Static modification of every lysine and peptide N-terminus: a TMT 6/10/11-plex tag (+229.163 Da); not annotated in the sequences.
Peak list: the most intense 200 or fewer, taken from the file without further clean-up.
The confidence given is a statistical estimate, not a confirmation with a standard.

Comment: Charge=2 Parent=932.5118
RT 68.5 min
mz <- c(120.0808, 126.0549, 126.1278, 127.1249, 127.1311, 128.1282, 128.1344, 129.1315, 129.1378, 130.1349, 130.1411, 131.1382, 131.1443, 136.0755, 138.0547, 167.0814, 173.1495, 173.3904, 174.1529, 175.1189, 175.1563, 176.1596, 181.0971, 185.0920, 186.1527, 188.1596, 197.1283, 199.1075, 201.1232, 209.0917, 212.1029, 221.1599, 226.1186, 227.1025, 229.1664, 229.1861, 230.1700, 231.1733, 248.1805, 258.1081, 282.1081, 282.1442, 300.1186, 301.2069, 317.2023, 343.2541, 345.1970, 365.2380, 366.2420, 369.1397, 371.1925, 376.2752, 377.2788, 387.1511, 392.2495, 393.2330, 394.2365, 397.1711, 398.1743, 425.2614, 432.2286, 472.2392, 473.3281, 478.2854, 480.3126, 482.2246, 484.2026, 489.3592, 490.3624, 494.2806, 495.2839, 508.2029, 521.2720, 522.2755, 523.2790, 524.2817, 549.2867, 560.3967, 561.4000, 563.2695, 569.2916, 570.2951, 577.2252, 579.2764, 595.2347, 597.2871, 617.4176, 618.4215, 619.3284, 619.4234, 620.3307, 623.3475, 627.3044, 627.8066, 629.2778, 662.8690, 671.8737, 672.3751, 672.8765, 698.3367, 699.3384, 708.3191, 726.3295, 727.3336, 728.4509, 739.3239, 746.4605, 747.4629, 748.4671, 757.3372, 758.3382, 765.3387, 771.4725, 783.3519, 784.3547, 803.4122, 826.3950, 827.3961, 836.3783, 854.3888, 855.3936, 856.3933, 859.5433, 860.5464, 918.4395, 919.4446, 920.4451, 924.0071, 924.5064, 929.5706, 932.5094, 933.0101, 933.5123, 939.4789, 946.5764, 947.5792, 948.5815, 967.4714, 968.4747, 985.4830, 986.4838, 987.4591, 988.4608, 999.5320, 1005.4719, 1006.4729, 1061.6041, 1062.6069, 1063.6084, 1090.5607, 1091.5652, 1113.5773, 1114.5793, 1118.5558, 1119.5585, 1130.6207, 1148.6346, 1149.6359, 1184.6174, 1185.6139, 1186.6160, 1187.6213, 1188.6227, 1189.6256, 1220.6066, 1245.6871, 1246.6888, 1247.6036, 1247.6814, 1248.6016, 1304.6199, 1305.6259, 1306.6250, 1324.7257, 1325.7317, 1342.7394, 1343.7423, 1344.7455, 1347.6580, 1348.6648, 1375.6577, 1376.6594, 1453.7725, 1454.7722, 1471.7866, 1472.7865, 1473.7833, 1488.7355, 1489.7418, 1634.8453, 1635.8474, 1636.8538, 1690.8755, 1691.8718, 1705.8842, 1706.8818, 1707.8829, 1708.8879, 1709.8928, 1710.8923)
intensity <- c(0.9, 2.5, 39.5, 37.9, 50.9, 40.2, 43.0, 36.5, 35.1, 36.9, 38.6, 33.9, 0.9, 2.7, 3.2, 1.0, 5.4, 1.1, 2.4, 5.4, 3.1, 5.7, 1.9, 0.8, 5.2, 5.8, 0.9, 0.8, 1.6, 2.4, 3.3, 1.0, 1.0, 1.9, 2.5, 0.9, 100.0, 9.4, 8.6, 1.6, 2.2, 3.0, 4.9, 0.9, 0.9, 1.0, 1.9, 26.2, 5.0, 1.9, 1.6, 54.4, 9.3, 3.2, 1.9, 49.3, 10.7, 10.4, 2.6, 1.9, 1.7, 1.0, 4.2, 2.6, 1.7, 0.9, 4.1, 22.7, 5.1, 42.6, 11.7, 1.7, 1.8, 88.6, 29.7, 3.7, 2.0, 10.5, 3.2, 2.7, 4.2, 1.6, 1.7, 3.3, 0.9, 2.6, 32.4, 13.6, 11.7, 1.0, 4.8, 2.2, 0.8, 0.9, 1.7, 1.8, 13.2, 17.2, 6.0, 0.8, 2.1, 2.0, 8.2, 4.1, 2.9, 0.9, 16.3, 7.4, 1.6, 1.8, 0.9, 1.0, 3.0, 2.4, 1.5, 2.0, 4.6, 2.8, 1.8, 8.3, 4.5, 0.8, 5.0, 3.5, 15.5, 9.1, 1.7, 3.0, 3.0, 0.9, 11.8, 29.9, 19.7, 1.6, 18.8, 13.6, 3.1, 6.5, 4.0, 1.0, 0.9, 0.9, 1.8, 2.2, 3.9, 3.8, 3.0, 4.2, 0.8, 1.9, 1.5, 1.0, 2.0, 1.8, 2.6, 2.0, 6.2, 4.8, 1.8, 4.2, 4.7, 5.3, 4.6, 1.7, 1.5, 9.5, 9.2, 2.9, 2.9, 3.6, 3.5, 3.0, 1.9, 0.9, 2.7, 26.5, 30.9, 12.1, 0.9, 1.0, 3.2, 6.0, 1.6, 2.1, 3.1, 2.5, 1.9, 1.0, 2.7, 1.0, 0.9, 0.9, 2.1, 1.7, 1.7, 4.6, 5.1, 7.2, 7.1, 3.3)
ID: YEPPSDSLEGAIK, probability 99%
Modifications: only the fixed ones
Elemental formula: C78[13C]8H136N16[15N]2O27
Calculated mass: 1863.0031 Da
Bond coverage: 12 of 12
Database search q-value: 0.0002
From protein: LD23868p (Dmel\CG16721, Q9W461)
Protein positions: 84-96
Taxon: Drosophila melanogaster
Order not shown by the fragments: none
Identified fragments: 230.1700 (whole tag); 522.2755 (b2); 376.2752 (y1); 127.1311 (tag reporter); 393.2330 (b1); 128.1344 (tag reporter); 494.2806 (a2); 128.1282 (tag reporter); 126.1278 (tag reporter); 130.1411 (tag reporter); 127.1249 (tag reporter); 130.1349 (tag reporter); 129.1315 (tag reporter); 129.1378 (tag reporter); 131.1382 (tag reporter); 617.4176 (y4); 1343.7423 (y11+i); 523.2790 (b2+i); 1342.7394 (y11); 365.2380 (a1); 489.3592 (y2); 946.5764 (y7); 672.3751 (y11^2+i); 746.4605 (y5); 918.4395 (b6); 618.4215 (y4+i); 947.5792 (y7+i); 671.8737 (y11^2); 1344.7455 (y11+2i); 932.5094 (parent^2); 495.2839 (a2+i); 619.3284 (b3); 394.2365 (b1+i); 560.3967 (y3); 397.1711 (int(PPSD)); 1245.6871 (y10); 231.1733 (whole tag+i); 377.2788 (y1+i); 1246.6888 (y10+i); 919.4446 (b6+i); 747.4629 (y5+i); 1148.6346 (y9); 672.8765 (y11^2+2i); 490.3624 (y2+i); 859.5433 (y6); 366.2420 (a1+i); 300.1186 (int(PSD)); 1149.6359 (y9+i); 620.3307 (b3+i); 484.2026 (int(PPSDS)); 1005.4719 (b7); 1006.4729 (b7+i); 524.2817 (b2+2i); 1248.6016 (b9+i); 860.5464 (y6+i); 1304.6199 (b10); 561.4000 (y3+i); 387.1511 (int(PSDS)); 1375.6577 (b11); 1471.7866 (y12); 948.5815 (y7+2i); 1061.6041 (y8); 1305.6259 (b10+i); 282.1442 (int(PPS)); 1247.6036 (b9); 1247.6814 (y10+2i); 728.4509 (y5-H2O); 136.0755 (immonium Y); 398.1743 (int(PPSD)+i); 597.2871 (int(PPSDSL)); 1472.7865 (y12+i); 209.0917 (int(EP-H2O)); 623.3475 (y10^2); 282.1081 (int(PSD-H2O)); 1454.7722 (y12-H2O+i); 803.4122 (b5); 1130.6207 (y9-H2O); 1090.5607 (a8); 227.1025 (int(EP)); 1306.6250 (b10+2i); 1473.7833 (y12+2i); 662.8690 (y11-H2O^2); 1118.5558 (b8); 920.4451 (b6+2i); 629.2778 (int(PSDSLE)); 748.4671 (y5+2i); 258.1081 (int(EGA)); 1453.7725 (y12-H2O); 201.1232 (int(SL)); 371.1925 (int(LEGA)); 1091.5652 (a8+i); 167.0814 (int(PS-H2O)); 619.4234 (y4+2i); 1488.7355 (b12); 1348.6648 (a11+i); 131.1443 (tag reporter); 987.4591 (b7-H2O); 1324.7257 (y11-H2O); 1347.6580 (a11); 199.1075 (int(EP-CO)); 185.0920 (int(PS))

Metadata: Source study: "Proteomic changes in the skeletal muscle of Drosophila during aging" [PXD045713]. In terms of species, the sample is from Drosophila melanogaster. Recorded for this sample: run type: fraction series; strain: w1118; material: thorax (skeletal muscle), male; mixed conditions: age 1 week and 8 weeks; fraction: 8. The peptides come from proteins digested with trypsin. Instrument: Orbitrap Fusion, HCD.